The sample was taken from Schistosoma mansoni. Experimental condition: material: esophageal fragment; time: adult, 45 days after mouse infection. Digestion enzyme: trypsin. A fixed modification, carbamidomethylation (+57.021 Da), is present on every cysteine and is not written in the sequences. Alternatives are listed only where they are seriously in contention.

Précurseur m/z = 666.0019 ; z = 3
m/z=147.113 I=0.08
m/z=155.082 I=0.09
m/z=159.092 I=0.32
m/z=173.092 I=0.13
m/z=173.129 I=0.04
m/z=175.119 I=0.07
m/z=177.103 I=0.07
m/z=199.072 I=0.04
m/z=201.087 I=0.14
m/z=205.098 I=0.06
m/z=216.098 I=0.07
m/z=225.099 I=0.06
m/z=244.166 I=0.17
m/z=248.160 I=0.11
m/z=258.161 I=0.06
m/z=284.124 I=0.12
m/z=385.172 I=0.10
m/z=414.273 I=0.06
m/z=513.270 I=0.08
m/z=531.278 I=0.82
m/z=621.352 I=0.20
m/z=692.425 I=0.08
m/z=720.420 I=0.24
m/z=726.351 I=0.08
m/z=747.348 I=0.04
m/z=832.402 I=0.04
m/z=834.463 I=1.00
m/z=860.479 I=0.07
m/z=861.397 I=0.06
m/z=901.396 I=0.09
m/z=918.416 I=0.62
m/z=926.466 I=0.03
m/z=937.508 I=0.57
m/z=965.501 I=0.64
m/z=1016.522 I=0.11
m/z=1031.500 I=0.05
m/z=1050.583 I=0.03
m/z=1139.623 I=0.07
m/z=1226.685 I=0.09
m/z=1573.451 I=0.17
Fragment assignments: y1 +K (147.113) | y2 +T (248.160) | y5 +PGE (531.278) | y7 +SE (747.348) | y8 +N (861.397) | y9 +G (918.416) | y10 +I (1031.500) | b5 (621.352) | b6 +V (720.420) | b7 +N (834.463) | b8 +M (965.501) | y5-H2O (513.270) | y9-NH3 (901.396) | a6 (692.425) | a8 (937.508) | internal PG (155.082) | internal EPG (284.124) | internal PGET (385.172)
Match: FRVFAVNMIGNSEPGETK (prob. 99%)
Modified residues: none
Elemental formula: C88H138N24O27S
Precursor error: -2.3 ppm
Backbone bonds with an ion: 10 of 17
Order not fixed by the main ion series: F1-A5, S12-E13, P14-E16